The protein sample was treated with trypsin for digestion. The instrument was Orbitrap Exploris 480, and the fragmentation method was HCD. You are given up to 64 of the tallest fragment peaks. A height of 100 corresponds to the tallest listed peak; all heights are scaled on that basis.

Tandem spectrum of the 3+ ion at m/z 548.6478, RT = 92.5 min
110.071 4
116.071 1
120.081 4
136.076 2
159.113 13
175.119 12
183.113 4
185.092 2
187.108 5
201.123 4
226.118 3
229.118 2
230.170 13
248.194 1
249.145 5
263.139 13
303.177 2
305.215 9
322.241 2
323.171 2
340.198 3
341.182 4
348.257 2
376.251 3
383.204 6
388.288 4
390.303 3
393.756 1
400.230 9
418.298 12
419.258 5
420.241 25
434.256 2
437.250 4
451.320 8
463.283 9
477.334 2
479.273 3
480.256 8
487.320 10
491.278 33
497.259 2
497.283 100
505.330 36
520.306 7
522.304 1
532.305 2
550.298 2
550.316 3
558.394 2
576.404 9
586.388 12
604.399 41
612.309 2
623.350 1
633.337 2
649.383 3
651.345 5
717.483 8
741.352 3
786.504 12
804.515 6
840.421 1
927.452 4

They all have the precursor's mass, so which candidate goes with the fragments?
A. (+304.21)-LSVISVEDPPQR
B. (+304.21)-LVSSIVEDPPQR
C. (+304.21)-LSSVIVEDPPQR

A fits best.

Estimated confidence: very high, 99%
Labelled peaks: internal SV-CO at 159.113, y1 at 175.119, internal IS-H2O at 183.113, internal SV at 187.108, internal IS at 201.123, internal PQ at 226.118, internal VE at 229.118, y4++ at 249.145, y2 at 303.177, tag ion at 305.215, internal PPQ at 323.171, y3-NH3 at 383.204, a1 at 390.303, y3 at 400.230, b1 at 418.298, a2 at 477.334, y4-H2O at 479.273, y4-NH3 at 480.256, b2-H2O at 487.320, y4 at 497.283, b2 at 505.330, a3 at 576.404, b3-H2O at 586.388, b3 at 604.399, y5 at 612.309, b4 at 717.483, y6 at 741.352, b5-H2O at 786.504, b5 at 804.515, y7 at 840.421, y8 at 927.452